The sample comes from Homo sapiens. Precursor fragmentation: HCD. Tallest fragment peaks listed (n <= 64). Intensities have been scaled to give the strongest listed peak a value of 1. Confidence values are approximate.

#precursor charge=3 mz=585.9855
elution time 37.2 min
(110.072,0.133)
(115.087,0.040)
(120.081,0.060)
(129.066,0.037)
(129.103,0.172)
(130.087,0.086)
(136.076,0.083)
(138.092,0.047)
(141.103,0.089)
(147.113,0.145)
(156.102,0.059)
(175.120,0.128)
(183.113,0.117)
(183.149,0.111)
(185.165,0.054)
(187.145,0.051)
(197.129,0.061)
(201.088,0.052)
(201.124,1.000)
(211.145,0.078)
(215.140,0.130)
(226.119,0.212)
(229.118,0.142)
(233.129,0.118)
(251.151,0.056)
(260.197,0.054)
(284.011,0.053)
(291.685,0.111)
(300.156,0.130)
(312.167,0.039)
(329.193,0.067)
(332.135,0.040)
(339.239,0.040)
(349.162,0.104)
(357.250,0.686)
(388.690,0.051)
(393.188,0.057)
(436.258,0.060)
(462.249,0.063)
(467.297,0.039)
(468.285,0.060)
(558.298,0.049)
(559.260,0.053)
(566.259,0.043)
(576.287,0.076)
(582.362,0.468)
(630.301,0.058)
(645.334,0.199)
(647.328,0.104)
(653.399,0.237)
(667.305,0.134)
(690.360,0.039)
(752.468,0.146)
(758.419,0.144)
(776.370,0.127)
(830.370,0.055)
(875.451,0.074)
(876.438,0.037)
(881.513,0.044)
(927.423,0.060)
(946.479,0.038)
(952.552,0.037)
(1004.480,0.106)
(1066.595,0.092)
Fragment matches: 110.072 = immonium H, 129.103 = y1-H2O, 130.087 = y1-NH3, 147.113 = y1, 183.149 = internal LP-CO, 201.088 = internal AE, 201.124 = a2, 211.145 = internal LP, 226.119 = internal PQ, 229.118 = b2, 251.151 = internal HL, 260.197 = y2, 291.685 = y5²⁺, 300.156 = internal AEV, 339.239 = y3-H2O, 349.162 = internal PNH, 357.250 = y3, 436.258 = internal PQPL, 462.249 = internal LPNH, 467.297 = y4-H2O, 468.285 = y4-NH3, 559.260 = b5-H2O, 576.287 = internal PNHLN, 582.362 = y5, 647.328 = internal PNHLNA, 653.399 = y6, 690.360 = b6, 752.468 = y7, 881.513 = y8, 952.552 = y9, 1004.480 = b9, 1066.595 = y10
ID: DLPNHLNAEVAPQPLK
Match probability: 99%
Lower-ranked matches: -
Mods: none
Molecular formula: C78H126N22O24
Theoretical neutral mass: 1754.9315 Da
Matched intensity: 67%
Neutral mass: 1754.935 Da
Order taken from the database: D1-L2, P3-L6, P12-Q13